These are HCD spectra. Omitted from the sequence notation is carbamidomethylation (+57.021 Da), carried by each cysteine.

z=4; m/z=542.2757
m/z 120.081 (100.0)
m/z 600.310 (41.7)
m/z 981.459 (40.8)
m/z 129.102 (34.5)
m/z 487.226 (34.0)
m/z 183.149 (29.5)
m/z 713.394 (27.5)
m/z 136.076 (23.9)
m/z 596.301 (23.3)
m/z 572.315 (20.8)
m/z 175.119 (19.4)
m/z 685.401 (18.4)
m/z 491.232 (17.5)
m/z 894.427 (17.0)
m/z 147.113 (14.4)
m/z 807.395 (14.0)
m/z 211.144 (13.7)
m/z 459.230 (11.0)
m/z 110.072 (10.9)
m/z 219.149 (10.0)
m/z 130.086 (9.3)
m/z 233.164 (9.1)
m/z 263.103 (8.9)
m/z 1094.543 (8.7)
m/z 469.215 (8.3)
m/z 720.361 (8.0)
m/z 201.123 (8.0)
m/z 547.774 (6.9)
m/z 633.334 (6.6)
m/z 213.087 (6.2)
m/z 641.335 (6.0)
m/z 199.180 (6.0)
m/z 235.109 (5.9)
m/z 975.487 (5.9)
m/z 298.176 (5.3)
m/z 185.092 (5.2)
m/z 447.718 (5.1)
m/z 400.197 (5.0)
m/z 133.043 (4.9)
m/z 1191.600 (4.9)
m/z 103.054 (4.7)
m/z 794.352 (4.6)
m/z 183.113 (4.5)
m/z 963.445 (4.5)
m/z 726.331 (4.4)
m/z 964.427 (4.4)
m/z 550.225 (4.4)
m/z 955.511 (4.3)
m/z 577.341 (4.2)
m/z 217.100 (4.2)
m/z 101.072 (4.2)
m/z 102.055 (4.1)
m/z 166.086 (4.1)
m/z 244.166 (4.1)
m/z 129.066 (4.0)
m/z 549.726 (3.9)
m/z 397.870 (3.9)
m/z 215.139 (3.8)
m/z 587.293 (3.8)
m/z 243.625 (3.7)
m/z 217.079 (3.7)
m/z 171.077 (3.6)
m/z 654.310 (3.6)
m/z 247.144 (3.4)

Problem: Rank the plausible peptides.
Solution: RENSLLFDPLSSSSSNKER, almost certain

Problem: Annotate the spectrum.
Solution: 102.055 [Imm-E], 120.081 [Imm-F], 175.119 [y1], 183.113 [internal SL-H2O], 183.149 [internal PL-CO], 185.092 [internal DP-CO], 201.123 [internal SL], 211.144 [internal PL], 213.087 [internal DP], 235.109 [b4-H2O^2], 263.103 [internal FD], 298.176 [internal PLS], 397.870 [y11^3], 400.197 [b3], 447.718 [y8^2], 459.230 [a4], 469.215 [b4-H2O], 487.226 [b4], 491.232 [y9^2], 547.774 [y10^2], 572.315 [a5], 587.293 [y11-H2O^2], 596.301 [y11^2], 600.310 [b5], 633.334 [y5], 685.401 [a6], 713.394 [b6], 720.361 [y6], 807.395 [y7], 894.427 [y8], 963.445 [y9-H2O], 964.427 [y9-NH3], 975.487 [b8], 981.459 [y9], 1094.543 [y10], 1191.600 [y11]